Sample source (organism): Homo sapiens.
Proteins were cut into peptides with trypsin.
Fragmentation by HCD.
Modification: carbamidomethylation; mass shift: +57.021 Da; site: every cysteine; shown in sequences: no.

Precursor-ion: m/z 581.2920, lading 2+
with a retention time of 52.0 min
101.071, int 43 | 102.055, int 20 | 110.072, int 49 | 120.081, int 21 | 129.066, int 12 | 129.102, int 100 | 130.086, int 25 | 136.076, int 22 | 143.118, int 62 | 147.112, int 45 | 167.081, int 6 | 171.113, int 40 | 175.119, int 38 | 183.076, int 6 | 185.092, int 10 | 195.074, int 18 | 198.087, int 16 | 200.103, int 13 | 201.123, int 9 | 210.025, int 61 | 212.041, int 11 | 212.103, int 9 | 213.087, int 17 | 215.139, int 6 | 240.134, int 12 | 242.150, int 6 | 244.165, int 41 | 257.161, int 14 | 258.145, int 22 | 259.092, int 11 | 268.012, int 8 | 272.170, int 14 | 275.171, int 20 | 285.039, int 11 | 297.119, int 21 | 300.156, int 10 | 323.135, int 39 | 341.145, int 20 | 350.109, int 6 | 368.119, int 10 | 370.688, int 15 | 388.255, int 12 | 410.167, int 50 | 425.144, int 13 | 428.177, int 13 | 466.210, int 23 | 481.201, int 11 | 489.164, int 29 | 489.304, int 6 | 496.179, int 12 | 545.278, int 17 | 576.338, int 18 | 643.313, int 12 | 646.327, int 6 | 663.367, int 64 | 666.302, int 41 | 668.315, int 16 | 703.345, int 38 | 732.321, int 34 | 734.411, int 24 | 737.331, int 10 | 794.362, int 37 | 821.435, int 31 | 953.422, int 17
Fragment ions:
- 147.11: y1 +K
- 275.17: y2 +Q
- 388.26: y3 +L
- 489.30: y4 +T
- 576.34: y5 +S
- 663.37: y6 +S
- 821.44: y8 +SA
- 213.09: b2 +[Gln->pyro-Glu]-QT
- 341.15: b3 +Q
- 428.18: b4 +S
- 129.10: y1-H2O
- 130.09: y1-NH3
- 257.16: y2-H2O
- 258.15: y2-NH3
- 195.07: b2-H2O
- 323.14: b3-H2O
- 410.17: b4-H2O
- 481.20: b5-H2O
- 185.09: a2
- 101.07: immonium Q
Plausible peptides:
- [Gln->pyro-Glu]-QTQSASSTLQK: secure
Chemical formula: C47H80N14O20
Intensity explained: 39%
From protein: Mitogen-activated protein kinase kinase kinase kinase 4 (MAP4K4, O95819)
Residues: 839-849
Neutral mass: 1160.569 Da